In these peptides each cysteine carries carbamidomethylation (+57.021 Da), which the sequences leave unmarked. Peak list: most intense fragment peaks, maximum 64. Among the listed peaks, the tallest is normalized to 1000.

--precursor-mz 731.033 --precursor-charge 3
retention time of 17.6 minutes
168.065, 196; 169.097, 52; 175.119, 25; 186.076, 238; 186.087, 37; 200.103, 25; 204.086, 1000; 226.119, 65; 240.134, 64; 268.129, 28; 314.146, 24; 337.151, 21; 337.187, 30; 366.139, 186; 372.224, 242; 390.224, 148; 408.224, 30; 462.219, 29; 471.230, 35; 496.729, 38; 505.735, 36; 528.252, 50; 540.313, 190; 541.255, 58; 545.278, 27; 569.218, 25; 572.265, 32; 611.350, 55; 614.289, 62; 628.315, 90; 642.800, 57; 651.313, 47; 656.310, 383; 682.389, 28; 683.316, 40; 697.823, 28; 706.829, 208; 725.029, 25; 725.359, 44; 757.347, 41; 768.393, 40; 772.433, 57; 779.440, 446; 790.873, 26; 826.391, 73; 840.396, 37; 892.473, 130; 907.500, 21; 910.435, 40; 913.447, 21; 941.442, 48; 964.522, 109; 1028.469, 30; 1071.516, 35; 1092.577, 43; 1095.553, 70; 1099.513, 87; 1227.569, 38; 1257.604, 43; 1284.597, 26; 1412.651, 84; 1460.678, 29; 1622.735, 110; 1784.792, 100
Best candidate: RQIEEAEDQANQTLARYR
ID confidence: very likely
Alternatives: none close
Modified residues: none; Theoretical neutral mass: 2190.0778 Da; Explained intensity: 26%; Backbone bonds with an ion: 6 of 17; Measured neutral mass: 2190.077 Da; Order not shown by the fragments: R1-E5, A6-Q9, A10-N11, L14-Y17
Fragment ions: 175.119 y1, 314.146 QAN internal, 390.224 y6++, 541.255 b9-H2O++, 642.800 b11++, 697.823 b12-H2O++, 706.829 b12++, 725.029 p-H2O+++, 725.359 p-NH3+++, 757.347 b13++, 768.393 y13++, 779.440 y6, 840.396 b15-H2O++, 907.500 y7, 1071.516 a9, 1092.577 y9, 1099.513 b9, 1284.597 b11, 1412.651 b12

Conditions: The digestion used trypsin. How were the ions fragmented? By HCD.